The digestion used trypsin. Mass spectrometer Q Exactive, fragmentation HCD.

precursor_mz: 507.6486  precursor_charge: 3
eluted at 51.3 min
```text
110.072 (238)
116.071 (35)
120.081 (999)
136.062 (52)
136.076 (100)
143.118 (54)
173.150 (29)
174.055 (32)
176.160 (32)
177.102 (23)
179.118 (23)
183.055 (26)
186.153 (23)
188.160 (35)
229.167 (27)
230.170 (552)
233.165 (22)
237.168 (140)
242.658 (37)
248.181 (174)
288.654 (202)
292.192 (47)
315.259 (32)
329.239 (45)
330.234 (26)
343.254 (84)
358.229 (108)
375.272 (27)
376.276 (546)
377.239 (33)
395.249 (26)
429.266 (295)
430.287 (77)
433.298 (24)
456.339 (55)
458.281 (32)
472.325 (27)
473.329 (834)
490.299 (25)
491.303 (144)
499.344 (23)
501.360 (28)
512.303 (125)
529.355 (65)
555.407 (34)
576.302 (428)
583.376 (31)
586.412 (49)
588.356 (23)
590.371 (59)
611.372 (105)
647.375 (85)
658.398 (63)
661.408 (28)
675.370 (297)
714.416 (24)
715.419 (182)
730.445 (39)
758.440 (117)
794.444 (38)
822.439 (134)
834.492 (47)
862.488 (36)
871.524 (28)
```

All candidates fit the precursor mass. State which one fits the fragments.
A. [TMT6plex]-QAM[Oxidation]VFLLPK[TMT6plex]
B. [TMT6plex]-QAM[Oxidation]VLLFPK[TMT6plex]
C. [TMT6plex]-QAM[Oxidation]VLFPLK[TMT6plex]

Which one? A, [TMT6plex]-QAM[Oxidation]VFLLPK[TMT6plex]. b and y ions matched: 9 for A, 7 for B and 7 for C.

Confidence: very strong, 99%
Identified fragments: F immonium at 120.081 | intact tag at 230.170 | y2²⁺ at 237.168 | a1 at 330.234 | b1 at 358.229 | y1 at 376.276 | b2 at 429.266 | y2 at 473.329 | b3-CH4SO at 512.303 | b3 at 576.302 | y3 at 586.412 | b4-CH4SO at 611.372 | a4 at 647.375 | b4 at 675.370 | b5-CH4SO at 758.440 | a5 at 794.444 | b5 at 822.439 | b6-CH4SO at 871.524